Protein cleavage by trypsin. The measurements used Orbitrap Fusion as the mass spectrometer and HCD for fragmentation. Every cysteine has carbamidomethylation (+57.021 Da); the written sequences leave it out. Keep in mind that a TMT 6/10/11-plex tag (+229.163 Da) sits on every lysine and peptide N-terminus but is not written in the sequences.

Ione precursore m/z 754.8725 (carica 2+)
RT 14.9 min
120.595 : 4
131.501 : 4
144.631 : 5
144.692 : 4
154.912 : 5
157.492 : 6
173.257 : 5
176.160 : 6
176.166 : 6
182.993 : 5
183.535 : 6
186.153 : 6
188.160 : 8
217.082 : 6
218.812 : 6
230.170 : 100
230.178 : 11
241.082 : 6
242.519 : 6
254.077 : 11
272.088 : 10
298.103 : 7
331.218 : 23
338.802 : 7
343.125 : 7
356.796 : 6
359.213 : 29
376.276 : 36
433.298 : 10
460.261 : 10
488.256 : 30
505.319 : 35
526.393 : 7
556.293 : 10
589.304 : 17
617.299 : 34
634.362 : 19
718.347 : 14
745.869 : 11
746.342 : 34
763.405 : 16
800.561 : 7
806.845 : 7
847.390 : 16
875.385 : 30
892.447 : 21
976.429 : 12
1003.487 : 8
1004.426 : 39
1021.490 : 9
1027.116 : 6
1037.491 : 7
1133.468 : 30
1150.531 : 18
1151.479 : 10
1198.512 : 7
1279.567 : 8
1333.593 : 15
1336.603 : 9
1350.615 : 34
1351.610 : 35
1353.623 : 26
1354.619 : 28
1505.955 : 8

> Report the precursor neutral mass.
The m/z less the proton mass (1.00728), all multiplied by 2, is 1507.730 Da.

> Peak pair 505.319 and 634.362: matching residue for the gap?
The residue mass of glutamate (E) is 129.043, which matches the gap of 129.043.

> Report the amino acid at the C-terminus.
K, lysine.

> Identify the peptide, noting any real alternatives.
EEEEEEEK
Est. probability: 0.99

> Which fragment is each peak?
  230.170 tag ion
  331.218 a_1
  359.213 b_1
  376.276 y_1
  460.261 a_2
  488.256 b_2
  505.319 y_2
  589.304 a_3
  617.299 b_3
  634.362 y_3
  718.347 a_4
  745.869 prec-H2O++
  746.342 b_4
  763.405 y_4
  847.390 a_5
  875.385 b_5
  892.447 y_5
  976.429 a_6
  1003.487 y_6-H2O
  1004.426 b_6
  1021.490 y_6
  1133.468 b_7
  1150.531 y_7

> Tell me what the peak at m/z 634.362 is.
The m/z 634.362 peak is y_3, meaning the last 3 residues (EEK), charge 1+.

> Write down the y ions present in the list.
y1, y2, y3, y4, y5, y6 and y7.